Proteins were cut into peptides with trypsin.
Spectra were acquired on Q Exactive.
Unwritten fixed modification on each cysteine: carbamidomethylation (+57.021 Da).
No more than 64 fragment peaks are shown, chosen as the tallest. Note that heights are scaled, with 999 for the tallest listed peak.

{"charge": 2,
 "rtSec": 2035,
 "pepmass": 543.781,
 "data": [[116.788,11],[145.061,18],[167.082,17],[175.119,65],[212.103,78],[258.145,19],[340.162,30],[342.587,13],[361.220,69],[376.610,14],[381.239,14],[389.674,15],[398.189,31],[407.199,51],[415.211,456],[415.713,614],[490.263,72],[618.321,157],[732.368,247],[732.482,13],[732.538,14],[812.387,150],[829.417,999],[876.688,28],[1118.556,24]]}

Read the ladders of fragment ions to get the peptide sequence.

The 2+ precursor at m/z 543.781 corresponds to a neutral mass of 1085.547 Da.

y ladder (C-terminus first), start = water + proton (19.018):
y1 175.119: +156.101 = R
y3 361.220: +186.101 = a gap that may be S + V (this step gives no order)
y4 490.263: +129.043 = E
y5 618.321: +128.058 = Q
y6 732.368: +114.047 = N
y7 829.417: +97.049 = P
Whole peptide (MH+) minus the last y ion: 257.14 = a gap that may be E + K, or R + T (this step gives no order)

The b ions, taken from the N-terminus, build up from a proton (1.007):
b2 145.061: +144.054 = a gap that may be G + S (this step gives no order)
b3 258.145: +113.084 = L/I

From these steps alone: (144.054 Da)LPNQE(186.101 Da)R. L is written for L/I.

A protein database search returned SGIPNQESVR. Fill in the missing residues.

- SG: calculated 144.053, observed 144.054
- SV: calculated 186.100, observed 186.101
Whole peptide: calculated 1085.547 Da, measured 1085.547.

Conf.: 99%
Fragment ions: y7 at 829.417, y7²⁺ at 415.211, y6 at 732.368, y5 at 618.321, y7-NH3 at 812.387, int(PN) at 212.103, y4 at 490.263, y3 at 361.220, y1 at 175.119, int(PNQ) at 340.162, b3 at 258.145, b2 at 145.061